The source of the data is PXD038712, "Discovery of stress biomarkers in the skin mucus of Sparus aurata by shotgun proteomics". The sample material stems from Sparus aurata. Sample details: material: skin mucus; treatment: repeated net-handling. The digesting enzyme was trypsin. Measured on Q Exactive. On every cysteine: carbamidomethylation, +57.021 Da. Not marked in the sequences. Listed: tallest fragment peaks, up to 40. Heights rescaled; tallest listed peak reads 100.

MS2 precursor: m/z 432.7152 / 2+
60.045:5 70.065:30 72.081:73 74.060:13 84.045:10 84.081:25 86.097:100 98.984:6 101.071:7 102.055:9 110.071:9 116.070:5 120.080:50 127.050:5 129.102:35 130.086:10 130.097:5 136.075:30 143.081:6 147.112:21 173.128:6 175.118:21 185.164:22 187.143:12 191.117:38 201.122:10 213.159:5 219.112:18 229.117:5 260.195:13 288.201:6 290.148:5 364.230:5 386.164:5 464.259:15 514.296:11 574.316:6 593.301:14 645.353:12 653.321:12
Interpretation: GDVEAFAR, 90%
Formula: C37H57N11O13
Theoretical neutral mass: 863.4137 Da
Mass error: +2.4 ppm
Cleavages seen: 3 of 7
Source protein: ADRM1 26S proteasome ubiquitin receptor (ADRM1, A0A671Z1G5)
Species: Sparus aurata
Residues whose order the peaks leave open: G1-V3, A5-A7
Labelled peaks: y1 = 175.118 | y4 = 464.259 | y5 = 593.301 | AFA internal = 290.148 | Imm-V = 72.081 | Imm-E-H2O = 84.045 | Imm-E = 102.055 | Imm-F = 120.080